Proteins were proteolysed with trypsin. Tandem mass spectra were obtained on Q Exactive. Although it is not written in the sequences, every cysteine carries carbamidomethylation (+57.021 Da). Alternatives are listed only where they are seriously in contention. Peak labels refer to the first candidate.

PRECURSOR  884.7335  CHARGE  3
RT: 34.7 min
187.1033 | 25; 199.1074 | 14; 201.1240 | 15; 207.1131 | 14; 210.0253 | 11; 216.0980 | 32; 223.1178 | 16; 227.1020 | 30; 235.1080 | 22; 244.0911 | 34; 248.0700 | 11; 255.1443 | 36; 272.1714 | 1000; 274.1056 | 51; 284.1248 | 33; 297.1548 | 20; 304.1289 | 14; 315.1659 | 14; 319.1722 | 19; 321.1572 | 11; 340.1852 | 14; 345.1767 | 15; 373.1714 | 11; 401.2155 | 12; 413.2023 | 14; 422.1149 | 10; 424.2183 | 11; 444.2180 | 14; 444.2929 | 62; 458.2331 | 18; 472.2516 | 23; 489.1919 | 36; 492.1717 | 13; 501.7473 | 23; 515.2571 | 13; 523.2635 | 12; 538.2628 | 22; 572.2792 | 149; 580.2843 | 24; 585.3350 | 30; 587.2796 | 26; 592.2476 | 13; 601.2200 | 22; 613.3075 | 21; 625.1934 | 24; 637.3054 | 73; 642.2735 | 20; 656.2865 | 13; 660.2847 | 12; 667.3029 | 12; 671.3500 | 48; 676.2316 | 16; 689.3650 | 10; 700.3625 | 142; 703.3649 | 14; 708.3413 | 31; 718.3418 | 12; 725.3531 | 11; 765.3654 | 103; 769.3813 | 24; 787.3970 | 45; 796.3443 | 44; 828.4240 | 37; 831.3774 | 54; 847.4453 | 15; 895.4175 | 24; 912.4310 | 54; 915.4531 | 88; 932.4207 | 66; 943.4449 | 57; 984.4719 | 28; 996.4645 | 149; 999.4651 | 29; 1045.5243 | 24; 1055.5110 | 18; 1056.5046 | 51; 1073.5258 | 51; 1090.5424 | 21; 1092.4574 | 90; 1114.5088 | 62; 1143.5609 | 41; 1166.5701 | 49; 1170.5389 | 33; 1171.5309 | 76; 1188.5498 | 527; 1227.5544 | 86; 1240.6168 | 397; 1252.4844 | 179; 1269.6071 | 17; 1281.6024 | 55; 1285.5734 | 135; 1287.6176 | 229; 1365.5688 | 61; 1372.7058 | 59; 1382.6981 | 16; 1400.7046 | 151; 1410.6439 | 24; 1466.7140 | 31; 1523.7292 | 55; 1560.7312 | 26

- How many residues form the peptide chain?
  A total of 24 residues.

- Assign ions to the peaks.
  272.1714 is y2, 444.2180 is y4, 515.2571 is y5, 572.2792 is y6, 671.3500 is y7, 831.3774 is y8, 932.4207 is y9, 1092.4574 is y10, 1252.4844 is y11, 1365.5688 is y12, 458.2331 is b4, 587.2796 is b5, 700.3625 is b6, 787.3970 is b7, 915.4531 is b8, 501.7473 is b9²⁺, 1073.5258 is b10, 1188.5498 is b11, 1287.6176 is b12, 1400.7046 is b13, 1560.7312 is b14, 255.1443 is y2-NH3, 284.1248 is b3-H2O, 769.3813 is b7-H2O, 984.4719 is b9-H2O, 1055.5110 is b10-H2O, 1056.5046 is b10-NH3, 1170.5389 is b11-H2O, 1171.5309 is b11-NH3, 1269.6071 is b12-H2O, 1382.6981 is b13-H2O, 1045.5243 is a10, 1372.7058 is a13, 201.1240 is IS internal, 216.0980 is SQ internal, 274.1056 is SAD internal, 373.1714 is SADV internal, 422.1149 is CCT internal

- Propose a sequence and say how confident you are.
  ATEREISQSADVICCTCVGAGDPR [99%]
Probable second peptide in the scan: DQGPEPSLDQDIAEPR/2 at m/z 883.91, with 244.0911 is b2, 401.2155 is y3, 472.2516 is y4, 585.3350 is y5, 828.4240 is y7, 943.4449 is y8, 1143.5609 is y10, 1240.6168 is y11, 1466.7140 is y13, 1523.7292 is y14